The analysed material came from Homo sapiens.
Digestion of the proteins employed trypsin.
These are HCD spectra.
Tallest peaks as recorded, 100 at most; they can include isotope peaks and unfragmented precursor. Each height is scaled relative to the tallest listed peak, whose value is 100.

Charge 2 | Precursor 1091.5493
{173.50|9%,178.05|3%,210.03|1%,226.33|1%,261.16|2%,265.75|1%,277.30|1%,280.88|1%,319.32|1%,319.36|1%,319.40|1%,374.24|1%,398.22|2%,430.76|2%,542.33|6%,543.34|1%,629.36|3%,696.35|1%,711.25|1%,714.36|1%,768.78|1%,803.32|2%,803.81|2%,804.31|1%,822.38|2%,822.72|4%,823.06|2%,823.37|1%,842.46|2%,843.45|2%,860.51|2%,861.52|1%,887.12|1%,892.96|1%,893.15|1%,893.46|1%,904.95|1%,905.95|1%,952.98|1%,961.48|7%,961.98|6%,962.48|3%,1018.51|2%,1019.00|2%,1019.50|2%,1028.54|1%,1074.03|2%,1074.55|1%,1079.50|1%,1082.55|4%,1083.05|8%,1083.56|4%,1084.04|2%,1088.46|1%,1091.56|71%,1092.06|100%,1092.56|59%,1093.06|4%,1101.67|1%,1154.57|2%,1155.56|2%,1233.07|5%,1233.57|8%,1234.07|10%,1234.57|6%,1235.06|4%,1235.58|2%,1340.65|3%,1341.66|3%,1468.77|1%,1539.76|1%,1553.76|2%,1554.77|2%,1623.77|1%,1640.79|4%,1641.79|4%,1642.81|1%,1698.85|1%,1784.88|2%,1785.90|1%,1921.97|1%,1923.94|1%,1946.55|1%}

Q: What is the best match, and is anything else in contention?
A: FLHSGTAKSVTC[Carbamidomethyl]TYSPALNK (99%)

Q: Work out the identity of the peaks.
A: 374.24 y3+, 542.33 y5+, 629.36 y6+, 893.46 y8+, 1154.57 y10+, 1340.65 y12+, 1468.77 y13+, 1539.76 y14+, 1784.88 y17+, 892.96 y17++, 261.16 b2+, 398.22 b3+, 714.36 b7+, 842.46 b8+, 1028.54 b10+, 1553.76 b14+, 1640.79 b15+, 904.95 b17++, 1921.97 b18+, 961.48 b18++, 1018.51 b19++, 696.35 b7-H2O+, 1623.77 b15-NH3+, 952.98 b18-NH3++, 1082.55 precursor-H2O++, 1083.05 precursor-NH3++, 1091.56 precursor++, 543.34 y5+ iso1, 961.98 b18++ iso1, 962.48 b18++ iso2, 1019.00 b19++ iso1, 1019.50 b19++ iso2, 1083.56 precursor-NH3++ iso1, 1092.06 precursor++ iso1, 1092.56 precursor++ iso2, 1093.06 precursor++ iso3, 1155.56 y10+ iso1, 1341.66 y12+ iso1, 1554.77 b14+ iso1, 1641.79 b15+ iso1

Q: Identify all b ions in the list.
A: b2, b3, b7, b8, b10, b14, b15, b17, b18 and b19.

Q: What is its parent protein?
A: Cellular tumor antigen p53 (TP53, P04637), residues 113 to 132.